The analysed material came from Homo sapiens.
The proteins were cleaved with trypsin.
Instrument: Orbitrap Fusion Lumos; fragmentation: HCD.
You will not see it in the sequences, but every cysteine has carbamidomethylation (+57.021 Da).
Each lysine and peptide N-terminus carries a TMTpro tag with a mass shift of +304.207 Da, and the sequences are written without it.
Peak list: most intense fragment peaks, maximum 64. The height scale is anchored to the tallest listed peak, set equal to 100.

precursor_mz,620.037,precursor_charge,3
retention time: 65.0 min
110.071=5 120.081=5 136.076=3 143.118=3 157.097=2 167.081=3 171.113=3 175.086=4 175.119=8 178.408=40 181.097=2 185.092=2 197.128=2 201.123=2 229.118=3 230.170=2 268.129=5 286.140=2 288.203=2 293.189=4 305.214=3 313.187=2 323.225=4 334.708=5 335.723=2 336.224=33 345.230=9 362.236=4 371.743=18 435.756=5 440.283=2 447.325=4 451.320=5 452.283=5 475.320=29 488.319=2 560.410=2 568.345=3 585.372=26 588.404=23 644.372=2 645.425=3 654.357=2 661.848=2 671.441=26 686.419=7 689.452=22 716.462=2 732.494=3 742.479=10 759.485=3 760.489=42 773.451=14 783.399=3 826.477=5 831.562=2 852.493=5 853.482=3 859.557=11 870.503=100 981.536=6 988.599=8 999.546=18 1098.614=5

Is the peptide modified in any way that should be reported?
Modifications to report: none.

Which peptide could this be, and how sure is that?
{"GIITAVEPSTPTVLR": "confident"}

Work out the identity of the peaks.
{"int AV-CO": 143.118, "int PS-CO": 157.097, "int PS-H2O": 167.081, "int AV": 171.113, "y1": 175.119, "int PS": 185.092, "int TV": 201.123, "int VE": 229.118, "int PST-H2O": 268.129, "int PST": 286.140, "y2": 288.203, "y5(2+)": 293.189, "tag ion": 305.214, "y6-H2O(2+)": 334.708, "b1": 362.236, "y8(2+)": 435.756, "a2": 447.325, "b2": 475.320, "y4": 488.319, "a3": 560.410, "y5-NH3": 568.345, "y5": 585.372, "b3": 588.404, "b4-H2O": 671.441, "y6": 686.419, "b4": 689.452, "a5": 732.494, "b5-H2O": 742.479, "b5": 760.489, "y7": 773.451, "a6": 831.562, "y8-H2O": 852.493, "y8-NH3": 853.482, "b6": 859.557, "y8": 870.503, "y9-H2O": 981.536, "b7": 988.599, "y9": 999.546, "y10": 1098.614}

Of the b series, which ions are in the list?
b1, b2, b3, b4, b5, b6 and b7.

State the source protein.
Nuclear receptor corepressor 2 (NCOR2, Q9Y618), residues 1882 to 1896.